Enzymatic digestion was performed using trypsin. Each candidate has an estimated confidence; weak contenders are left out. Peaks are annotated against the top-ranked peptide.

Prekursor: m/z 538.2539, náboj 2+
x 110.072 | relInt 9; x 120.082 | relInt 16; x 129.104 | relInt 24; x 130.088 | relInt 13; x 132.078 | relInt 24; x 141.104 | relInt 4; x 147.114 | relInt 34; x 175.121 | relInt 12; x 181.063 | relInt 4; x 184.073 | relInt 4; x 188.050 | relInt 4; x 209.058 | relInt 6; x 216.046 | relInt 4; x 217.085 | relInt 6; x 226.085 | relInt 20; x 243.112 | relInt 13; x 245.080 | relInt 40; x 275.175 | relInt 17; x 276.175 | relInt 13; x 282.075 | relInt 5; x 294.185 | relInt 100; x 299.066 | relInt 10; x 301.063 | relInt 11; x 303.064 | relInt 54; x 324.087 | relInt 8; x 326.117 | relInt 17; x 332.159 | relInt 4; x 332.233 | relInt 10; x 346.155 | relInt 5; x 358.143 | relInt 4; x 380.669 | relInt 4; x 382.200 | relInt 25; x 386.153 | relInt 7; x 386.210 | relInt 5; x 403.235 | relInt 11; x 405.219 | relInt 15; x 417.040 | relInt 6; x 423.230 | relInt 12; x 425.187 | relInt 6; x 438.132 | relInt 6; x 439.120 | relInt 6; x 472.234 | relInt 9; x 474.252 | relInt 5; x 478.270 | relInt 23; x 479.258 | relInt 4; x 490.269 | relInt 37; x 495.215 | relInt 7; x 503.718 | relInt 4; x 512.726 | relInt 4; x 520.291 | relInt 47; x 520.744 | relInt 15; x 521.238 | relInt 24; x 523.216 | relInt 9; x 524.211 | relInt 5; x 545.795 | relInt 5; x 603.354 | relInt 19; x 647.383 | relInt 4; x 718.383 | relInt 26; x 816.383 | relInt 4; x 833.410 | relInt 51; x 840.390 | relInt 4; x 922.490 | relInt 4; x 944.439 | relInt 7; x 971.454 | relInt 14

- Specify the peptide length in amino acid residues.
  Residues: 10.

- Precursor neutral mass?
  Computed: 1074.493 Da. Method: (m/z − 1.00728) × 2.

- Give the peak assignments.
  - 129.104: y1-H2O
- 130.088: y1-NH3
- 147.114: y1
- 226.085: b2-NH3
- 243.112: b2
- 275.175: y3
- 358.143: b3
- 386.210: y4-NH3
- 403.235: y4
- 472.234: y9-H2O^2
- 490.269: y5
- 603.354: y6
- 718.383: y7
- 816.383: y8-NH3
- 833.410: y8
- 944.439: y9-NH3

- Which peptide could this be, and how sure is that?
  NQDDLSQGAK
ID confidence: firm, 99%

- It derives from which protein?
  N-alpha-acetyltransferase 40 (Naa40, Q9VAI4), residues 3 to 12.

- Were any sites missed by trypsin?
  None were missed.